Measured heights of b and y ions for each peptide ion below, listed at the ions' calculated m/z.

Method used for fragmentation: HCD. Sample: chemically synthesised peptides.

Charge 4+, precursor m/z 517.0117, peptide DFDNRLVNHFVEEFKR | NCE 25
601.65;999 y14+++
563.31;150 y13+++
263.10;80 b2
225.64;50 y3++
603.31;40 y9++
650.67;40 y15+++
477.76;30 y7++
378.13;20 b3
546.29;20 y8++
708.37;20 y5
807.44;20 y6
808.38;20 b13++
175.12;10 y1
364.53;10 y8+++
556.27;10 b9++

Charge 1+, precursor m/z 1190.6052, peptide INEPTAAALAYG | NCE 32
768.39;999 b8
697.35;460 b7
881.47;270 b9
357.18;250 b3
626.31;220 b6
952.51;180 b10
228.13;130 b2
636.34;120 y7
310.14;100 y3
555.28;70 b5
834.44;50 y9
239.10;40 y2
1115.57;30 b11
423.22;20 y4
565.30;20 y6

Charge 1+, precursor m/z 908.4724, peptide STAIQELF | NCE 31
260.12;999 b3
373.21;581 b4
630.31;567 b6
166.09;239 y1
743.39;164 b7
501.27;149 b5
279.17;134 y2

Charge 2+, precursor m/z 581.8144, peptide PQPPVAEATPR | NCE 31
469.26;999 y9++
937.51;659 y9
226.12;300 b2
840.46;190 y8
420.73;120 y8++
790.41;60 b8
573.30;50 y5
644.34;50 y6
533.29;30 y10++
743.40;30 y7
323.17;20 b3
444.26;20 y4